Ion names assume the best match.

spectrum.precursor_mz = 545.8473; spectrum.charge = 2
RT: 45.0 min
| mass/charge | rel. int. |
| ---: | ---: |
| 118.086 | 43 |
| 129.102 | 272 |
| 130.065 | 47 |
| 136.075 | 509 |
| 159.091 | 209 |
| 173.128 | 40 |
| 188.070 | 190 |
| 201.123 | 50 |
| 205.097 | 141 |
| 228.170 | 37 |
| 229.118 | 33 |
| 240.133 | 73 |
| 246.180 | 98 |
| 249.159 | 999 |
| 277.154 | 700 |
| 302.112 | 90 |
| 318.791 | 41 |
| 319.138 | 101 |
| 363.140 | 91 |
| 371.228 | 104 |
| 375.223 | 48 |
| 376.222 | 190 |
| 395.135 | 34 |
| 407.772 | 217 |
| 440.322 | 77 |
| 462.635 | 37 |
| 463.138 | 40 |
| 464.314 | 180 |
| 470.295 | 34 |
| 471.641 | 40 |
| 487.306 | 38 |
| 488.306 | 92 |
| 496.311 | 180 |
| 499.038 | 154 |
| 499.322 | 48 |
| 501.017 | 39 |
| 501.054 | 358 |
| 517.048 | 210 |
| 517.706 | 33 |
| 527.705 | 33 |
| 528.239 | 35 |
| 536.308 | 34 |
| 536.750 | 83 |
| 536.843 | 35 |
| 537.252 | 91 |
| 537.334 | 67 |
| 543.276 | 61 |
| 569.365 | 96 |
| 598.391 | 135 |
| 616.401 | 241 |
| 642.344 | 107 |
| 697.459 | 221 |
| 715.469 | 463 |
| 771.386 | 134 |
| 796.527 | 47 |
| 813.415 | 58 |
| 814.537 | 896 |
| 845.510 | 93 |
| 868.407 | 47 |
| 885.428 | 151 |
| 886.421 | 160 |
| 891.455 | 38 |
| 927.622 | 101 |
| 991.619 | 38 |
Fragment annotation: 118.086 [y1 +V]; 246.180 [y2 +K]; 375.223 [y3 +E]; 488.306 [y4 +I]; 616.401 [y5 +K]; 715.469 [y6 +V]; 814.537 [y7 +V]; 407.772 [y7^2]; 927.622 [y8 +L]; 464.314 [y8^2]; 277.154 [b2 +YL]; 376.222 [b3 +V]; 845.510 [b7]; 487.306 [b8^2 +K]; 228.170 [y2-H2O]; 470.295 [y4-H2O]; 598.391 [y5-H2O]; 697.459 [y6-H2O]; 796.527 [y7-H2O]; 249.159 [a2]; 536.843 [p-H2O^2]; 537.334 [p-NH3^2]; 440.322 [internal-LVVK]; 499.322 [internal-KIEK]; 136.075 [imm Y]
Proposed sequence: YLVVKIEKV
Probability: 0.99
Matched intensity: 60%
Backbone bonds with an ion: 8 of 8
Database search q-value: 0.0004
From protein: Dedicator of cytokinesis protein 8 (DOCK8, Q8NF50)
Protein positions: 344-352
Organism: Homo sapiens
Measured neutral mass: 1089.680 Da
Residues whose order the peaks leave open: none
Probable co-eluting peptide: KEIGDVENW, charge 2, m/z 545.26; its peaks: 205.097 [y1]; 319.138 [y2]; 371.228 [b3]; 543.276 [b5]; 642.344 [b6]; 771.386 [b7]; 885.428 [b8]

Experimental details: Biological source: Homo sapiens. Sample conditions: material: tumor tissue; clinical group: clear cell renal cell carcinoma; extract: HLA class I peptides (W6/32 immunoprecipitation). Note that the peptides were measured with no protease digestion. Fragmentation was carried out by HCD, with LTQ Orbitrap as the instrument.